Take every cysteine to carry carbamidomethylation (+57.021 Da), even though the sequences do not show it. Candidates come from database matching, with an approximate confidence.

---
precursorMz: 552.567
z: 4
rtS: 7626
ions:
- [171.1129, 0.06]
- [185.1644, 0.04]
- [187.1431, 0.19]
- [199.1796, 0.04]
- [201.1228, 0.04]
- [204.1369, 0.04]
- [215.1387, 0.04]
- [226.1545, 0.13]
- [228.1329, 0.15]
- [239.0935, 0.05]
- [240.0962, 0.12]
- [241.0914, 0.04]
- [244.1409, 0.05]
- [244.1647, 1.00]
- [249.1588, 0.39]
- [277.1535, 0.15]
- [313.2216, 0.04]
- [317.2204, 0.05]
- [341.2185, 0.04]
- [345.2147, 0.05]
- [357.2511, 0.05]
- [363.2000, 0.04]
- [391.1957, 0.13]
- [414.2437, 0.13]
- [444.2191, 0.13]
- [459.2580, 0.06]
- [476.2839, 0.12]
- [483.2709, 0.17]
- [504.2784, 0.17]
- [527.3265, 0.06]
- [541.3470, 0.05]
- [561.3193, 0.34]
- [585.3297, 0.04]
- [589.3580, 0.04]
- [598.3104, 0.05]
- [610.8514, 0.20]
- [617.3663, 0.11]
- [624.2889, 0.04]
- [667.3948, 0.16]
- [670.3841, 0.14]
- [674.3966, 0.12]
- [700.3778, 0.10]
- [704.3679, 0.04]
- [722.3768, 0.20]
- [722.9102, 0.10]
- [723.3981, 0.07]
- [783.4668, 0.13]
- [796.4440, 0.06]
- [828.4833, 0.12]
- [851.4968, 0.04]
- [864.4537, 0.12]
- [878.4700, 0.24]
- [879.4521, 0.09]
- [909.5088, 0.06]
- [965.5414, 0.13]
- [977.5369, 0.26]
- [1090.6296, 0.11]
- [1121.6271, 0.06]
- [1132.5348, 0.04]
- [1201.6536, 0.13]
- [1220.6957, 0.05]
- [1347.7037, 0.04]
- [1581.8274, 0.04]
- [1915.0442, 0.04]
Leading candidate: YLLGGLEQLVGVHKDDLLPK (prob. 99%)
Formula: C102H167N25O29 | Share of listed intensity explained: 52% | Bonds covered: 12 of 19 | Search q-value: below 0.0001 | Protein: Eukaryotic translation initiation factor 5 (MEDL_11671, A0A8S3QMP5) | Protein positions: 328-347 | Neutral mass: 2206.239 Da
Fragment ions: 171.1129 [internal LG]; 226.1545 [y2-H2O]; 228.1329 [internal LGG]; 244.1647 [y2]; 249.1588 [a2]; 277.1535 [b2]; 341.2185 [internal QLV]; 357.2511 [y3]; 476.2839 [a5]; 483.2709 [y8++]; 504.2784 [b5]; 561.3193 [y10++]; 610.8514 [y11++]; 617.3663 [b6]; 667.3948 [y12++]; 700.3778 [y6]; 722.9102 [y13-NH3++]; 828.4833 [y7]; 909.5088 [y17++]; 965.5414 [y8]; 1121.6271 [y10]; 1220.6957 [y11]

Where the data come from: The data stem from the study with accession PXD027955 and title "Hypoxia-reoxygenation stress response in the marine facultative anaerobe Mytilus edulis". Sample source (organism): Mytilus edulis. Experimental condition: material: digestive gland mitochondria; extract: phosphoprotein enrichment; treatment: hypoxia-reoxygenation (10 min anoxia, 15 min reoxygenation). The digesting enzyme was trypsin. Which instrument? Q Exactive.